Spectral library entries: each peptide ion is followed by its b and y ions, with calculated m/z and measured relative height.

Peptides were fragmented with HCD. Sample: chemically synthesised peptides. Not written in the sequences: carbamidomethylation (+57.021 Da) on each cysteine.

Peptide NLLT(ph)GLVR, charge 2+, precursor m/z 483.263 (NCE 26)
175.119 = 21 (y1)
228.134 = 100 (b2)
274.187 = 17 (y2)
341.218 = 36 (b3)
369.699 = 11 (y6(2+))
387.271 = 8 (y3)
426.241 = 28 (y7(2+))
444.293 = 56 (y4)
625.307 = 41 (y5)
738.391 = 81 (y6)
851.475 = 5 (y7)

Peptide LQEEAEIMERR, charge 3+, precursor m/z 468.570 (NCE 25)
242.150 = 11 (b2)
331.220 = 2 (y2)
352.697 = 3 (y5(2+))
371.193 = 1 (b3)
417.219 = 1 (y6(2+))
452.737 = 6 (y7(2+))
517.258 = 10 (y8(2+))
581.780 = 100 (y9(2+))
645.809 = 35 (y10(2+))

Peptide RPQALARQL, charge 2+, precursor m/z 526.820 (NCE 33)
132.102 = 9 (y1)
254.161 = 5 (b2)
260.160 = 9 (y2)
397.243 = 100 (b7(2+))
448.769 = 23 (y8(2+))
453.257 = 27 (b4)
461.272 = 36 (b8(2+))
566.341 = 36 (b5)
600.383 = 5 (y5)
637.378 = 50 (b6)
671.420 = 18 (y6)
793.479 = 9 (b7)
799.478 = 14 (y7)
896.531 = 86 (y8)

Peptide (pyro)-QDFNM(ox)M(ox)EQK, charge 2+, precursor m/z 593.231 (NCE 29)
147.113 = 100 (y1)
227.066 = 6 (b2)
275.171 = 30 (y2)
374.135 = 18 (b3)
404.214 = 20 (y3)
406.667 = 35 (y6(2+))
480.202 = 31 (y7(2+))
488.178 = 24 (b4)
551.249 = 74 (y4)
635.213 = 56 (b5)
698.285 = 64 (y5)
782.248 = 7 (b6)
812.328 = 46 (y6)
911.291 = 8 (b7)